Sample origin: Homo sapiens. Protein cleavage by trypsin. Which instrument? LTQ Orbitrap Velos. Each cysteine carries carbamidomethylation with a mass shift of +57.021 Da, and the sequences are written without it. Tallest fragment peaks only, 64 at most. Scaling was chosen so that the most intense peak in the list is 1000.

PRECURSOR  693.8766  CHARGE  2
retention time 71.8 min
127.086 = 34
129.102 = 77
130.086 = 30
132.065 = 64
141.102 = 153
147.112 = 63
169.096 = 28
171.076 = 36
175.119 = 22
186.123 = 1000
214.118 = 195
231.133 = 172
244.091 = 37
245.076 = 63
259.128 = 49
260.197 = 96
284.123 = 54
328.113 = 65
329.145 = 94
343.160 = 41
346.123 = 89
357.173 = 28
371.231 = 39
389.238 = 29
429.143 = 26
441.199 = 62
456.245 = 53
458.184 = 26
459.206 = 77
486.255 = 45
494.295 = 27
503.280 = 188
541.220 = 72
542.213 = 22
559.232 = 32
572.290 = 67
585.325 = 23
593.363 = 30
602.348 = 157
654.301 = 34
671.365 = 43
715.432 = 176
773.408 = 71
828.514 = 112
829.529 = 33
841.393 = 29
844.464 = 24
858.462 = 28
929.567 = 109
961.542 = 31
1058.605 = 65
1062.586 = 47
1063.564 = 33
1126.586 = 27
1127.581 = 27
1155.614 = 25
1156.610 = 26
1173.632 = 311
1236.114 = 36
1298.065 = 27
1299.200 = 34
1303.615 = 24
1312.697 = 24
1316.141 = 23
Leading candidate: EVNDTLLVNELK
Chance of being right: 99%
Could also be: nothing close
Monoisotopic mass: 1385.7402 Da
Precursor mass error: -1.1 ppm
Explained intensity: 31%
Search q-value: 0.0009
Neutral mass: 1385.739 Da
Stretches of unproven order: E1-N3
Fragment annotation: 147.112: y1; 260.197: y2; 389.238: y3; 503.280: y4; 602.348: y5; 715.432: y6; 828.514: y7; 929.567: y8; 343.160: b3; 458.184: b4; 559.232: b5; 129.102: y1-H2O; 130.086: y1-NH3; 371.231: y3-H2O; 486.255: y4-NH3; 585.325: y5-NH3; 541.220: b5-H2O; 654.301: b6-H2O; 329.145: internal VND; 357.173: internal NEL; 456.245: internal LVNE